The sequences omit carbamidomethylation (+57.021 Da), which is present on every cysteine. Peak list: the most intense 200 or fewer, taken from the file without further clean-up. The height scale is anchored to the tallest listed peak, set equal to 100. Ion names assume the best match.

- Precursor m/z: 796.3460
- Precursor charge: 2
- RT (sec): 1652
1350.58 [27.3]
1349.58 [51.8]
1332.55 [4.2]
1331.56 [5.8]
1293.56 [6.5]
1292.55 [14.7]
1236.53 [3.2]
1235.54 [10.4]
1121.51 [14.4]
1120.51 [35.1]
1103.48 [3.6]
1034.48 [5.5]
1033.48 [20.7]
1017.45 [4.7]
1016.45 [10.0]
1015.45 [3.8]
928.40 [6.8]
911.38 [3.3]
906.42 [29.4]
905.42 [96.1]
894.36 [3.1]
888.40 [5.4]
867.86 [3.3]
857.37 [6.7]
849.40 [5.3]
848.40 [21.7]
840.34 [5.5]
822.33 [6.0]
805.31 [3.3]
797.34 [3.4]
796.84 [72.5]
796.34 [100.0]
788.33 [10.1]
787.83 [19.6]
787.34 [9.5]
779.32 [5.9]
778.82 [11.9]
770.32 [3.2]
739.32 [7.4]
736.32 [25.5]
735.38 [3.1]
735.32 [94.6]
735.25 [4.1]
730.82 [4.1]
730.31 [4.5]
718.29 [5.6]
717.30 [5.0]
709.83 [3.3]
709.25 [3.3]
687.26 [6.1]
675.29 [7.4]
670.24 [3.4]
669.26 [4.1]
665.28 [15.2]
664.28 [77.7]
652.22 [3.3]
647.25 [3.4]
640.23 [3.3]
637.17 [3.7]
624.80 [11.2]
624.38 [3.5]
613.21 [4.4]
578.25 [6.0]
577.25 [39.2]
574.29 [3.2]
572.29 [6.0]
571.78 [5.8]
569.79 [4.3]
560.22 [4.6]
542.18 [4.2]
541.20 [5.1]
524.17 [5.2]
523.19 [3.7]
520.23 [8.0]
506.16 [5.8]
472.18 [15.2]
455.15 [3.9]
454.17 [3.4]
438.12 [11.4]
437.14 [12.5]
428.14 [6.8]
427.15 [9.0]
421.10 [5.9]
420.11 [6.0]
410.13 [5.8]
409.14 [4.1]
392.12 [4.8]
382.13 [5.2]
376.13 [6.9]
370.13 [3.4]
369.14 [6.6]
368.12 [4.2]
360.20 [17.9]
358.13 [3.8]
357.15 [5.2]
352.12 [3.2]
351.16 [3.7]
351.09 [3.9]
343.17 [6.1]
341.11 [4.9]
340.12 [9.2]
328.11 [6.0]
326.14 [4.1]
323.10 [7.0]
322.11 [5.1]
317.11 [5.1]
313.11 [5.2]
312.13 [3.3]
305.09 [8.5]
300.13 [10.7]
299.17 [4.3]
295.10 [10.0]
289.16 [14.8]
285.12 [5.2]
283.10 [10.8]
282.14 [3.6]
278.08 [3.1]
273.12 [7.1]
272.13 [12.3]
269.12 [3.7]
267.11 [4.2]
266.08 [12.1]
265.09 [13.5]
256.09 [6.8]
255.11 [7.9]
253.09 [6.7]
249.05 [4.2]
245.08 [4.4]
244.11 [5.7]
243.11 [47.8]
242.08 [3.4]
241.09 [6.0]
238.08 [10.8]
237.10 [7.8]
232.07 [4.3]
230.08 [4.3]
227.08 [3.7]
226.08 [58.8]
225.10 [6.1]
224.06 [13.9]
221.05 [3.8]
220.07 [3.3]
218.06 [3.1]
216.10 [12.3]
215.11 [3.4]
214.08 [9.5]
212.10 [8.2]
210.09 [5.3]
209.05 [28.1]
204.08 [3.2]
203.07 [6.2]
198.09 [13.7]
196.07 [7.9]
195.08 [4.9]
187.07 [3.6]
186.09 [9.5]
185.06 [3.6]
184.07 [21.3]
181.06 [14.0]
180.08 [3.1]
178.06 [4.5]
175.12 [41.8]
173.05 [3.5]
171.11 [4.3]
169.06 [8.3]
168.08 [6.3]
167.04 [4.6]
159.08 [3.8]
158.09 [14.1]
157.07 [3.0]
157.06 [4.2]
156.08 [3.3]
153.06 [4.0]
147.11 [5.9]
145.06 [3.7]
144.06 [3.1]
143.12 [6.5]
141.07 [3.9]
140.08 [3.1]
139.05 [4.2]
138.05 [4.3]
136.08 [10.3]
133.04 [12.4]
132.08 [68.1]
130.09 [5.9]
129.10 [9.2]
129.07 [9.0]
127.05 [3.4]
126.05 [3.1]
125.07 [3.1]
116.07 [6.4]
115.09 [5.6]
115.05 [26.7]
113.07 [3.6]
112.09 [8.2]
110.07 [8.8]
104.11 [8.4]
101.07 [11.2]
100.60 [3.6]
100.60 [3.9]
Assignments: 101.07 imm. Q | 112.09 imm. R-NH3 | 115.05 int GG | 127.05 int SG-H2O | 133.04 imm. C(cam) | 141.07 int AS-H2O | 143.12 int GL-CO | 145.06 int SG | 158.09 y1-NH3 | 159.08 int AS | 171.11 int GL | 173.05 int GD | 175.12 y1 | 185.06 int DS-H2O | 186.09 int QG | 198.09 int SQ-H2O | 203.07 int DS | 204.08 int CA-CO | 215.11 a2 | 216.10 int SQ | 218.06 int GC | 225.10 b2-H2O | 226.08 b2-NH3 | 227.08 b2-NH3 M+1 | 230.08 int GGD | 232.07 int CA | 243.11 b2 | 244.11 b2 M+1 | 255.11 int SQG-H2O | 272.13 a3 | 273.12 int SQG | 283.10 b3-NH3 | 289.16 y2 | 299.17 int QGL | 300.13 b3 | 305.09 int SGC | 317.11 int GGDS | 340.12 b4-NH3 | 343.17 y3-NH3 | 357.15 b4 | 358.13 int QGGD | 360.20 y3 | 376.13 int ASGC | 454.17 b5-H2O | 455.15 b5-NH3 | 472.18 b5 | 520.23 y4 | 541.20 b6-H2O | 542.18 b6-NH3 | 560.22 y5-NH3 | 577.25 y5 | 578.25 y5 M+1 | 647.25 y6-NH3 | 664.28 y6 | 665.28 y6 M+1 | 669.26 b7-H2O | 670.24 b7-NH3 | 675.29 y14 2+ | 687.26 b7 | 717.30 y7-H2O | 718.29 y7-NH3 | 730.31 y15-H2O 2+ | 730.82 y15-H2O 2+ M+1 | 735.32 y7 | 736.32 y7 M+1 | 739.32 y15 2+ | 787.34 parent-H2O 2+ | 787.83 parent-NH3 2+ | 788.33 parent-NH3 2+ M+1 | 796.34 parent 2+ | 796.84 parent 2+ M+1 | 797.34 parent 2+ M+2 | 840.34 b9-NH3 | 848.40 y8 | 849.40 y8 M+1 | 857.37 b9 | 888.40 y9-NH3 | 905.42 y9 | 906.42 y9 M+1 | 911.38 b10-NH3 | 928.40 b10 | 1016.45 y10-NH3 | 1017.45 y10-NH3 M+1 | 1033.48 y10 | 1034.48 y10 M+1 | 1103.48 y11-NH3 | 1120.51 y11 | 1121.51 y11 M+1 | 1235.54 y12 | 1236.53 y12 M+1 | 1292.55 y13 | 1293.56 y13 M+1 | 1331.56 y14-H2O | 1349.58 y14 | 1350.58 y14 M+1
Shortlist:
- NQGGDSQGLASGCANR, probability 0.99
Formula: C59H98N24O26S | Precursor mass error: -1.9 ppm | Share of listed intensity explained: 67% | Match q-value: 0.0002 | Neutral mass: 1590.677 Da

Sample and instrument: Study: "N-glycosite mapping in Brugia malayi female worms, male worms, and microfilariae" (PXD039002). Source organism: Brugia malayi. Sample details: material: microfilariae; time: microfilariae; treatment: PNGase F deglycosylation in 18O water; extract: total tryptic peptides (no enrichment). Protein digestion was performed with trypsin. Spectra were acquired by HCD fragmentation; the instrument was Q Exactive.